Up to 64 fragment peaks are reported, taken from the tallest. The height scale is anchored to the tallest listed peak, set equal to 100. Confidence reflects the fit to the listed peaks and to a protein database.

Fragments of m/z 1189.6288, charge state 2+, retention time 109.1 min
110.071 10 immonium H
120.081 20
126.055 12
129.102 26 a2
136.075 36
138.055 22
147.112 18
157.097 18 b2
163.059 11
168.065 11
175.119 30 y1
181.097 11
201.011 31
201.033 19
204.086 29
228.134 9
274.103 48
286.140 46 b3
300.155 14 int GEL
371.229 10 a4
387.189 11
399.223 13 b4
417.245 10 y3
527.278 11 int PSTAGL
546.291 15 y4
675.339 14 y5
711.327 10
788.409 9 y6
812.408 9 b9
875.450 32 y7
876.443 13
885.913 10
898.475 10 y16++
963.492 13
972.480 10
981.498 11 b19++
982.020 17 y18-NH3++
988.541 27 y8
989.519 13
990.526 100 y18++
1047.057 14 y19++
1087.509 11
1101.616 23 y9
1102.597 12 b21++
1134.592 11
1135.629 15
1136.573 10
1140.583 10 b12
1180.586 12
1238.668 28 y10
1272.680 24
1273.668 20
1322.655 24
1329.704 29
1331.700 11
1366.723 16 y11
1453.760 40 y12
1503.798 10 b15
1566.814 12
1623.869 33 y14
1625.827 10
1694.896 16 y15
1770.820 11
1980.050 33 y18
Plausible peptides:
1. VGELPSTAGLSQHLLSLEEIER | 99%
Mods: none | Chemical formula: C103H172N28O36 | Theoretical neutral mass: 2377.2489 Da | Matched intensity: 54% | Precursor neutral mass: 2377.243 Da | Order taken from the database: V1-G2, P5-S6, I20-E21

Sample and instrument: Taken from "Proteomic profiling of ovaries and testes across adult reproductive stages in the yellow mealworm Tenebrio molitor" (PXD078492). Sample origin: Tenebrio molitor. Sample conditions: material: ovary; time: 1 days post-eclosion. The enzyme used for digestion was trypsin. Acquisition: HCD on Q Exactive HF.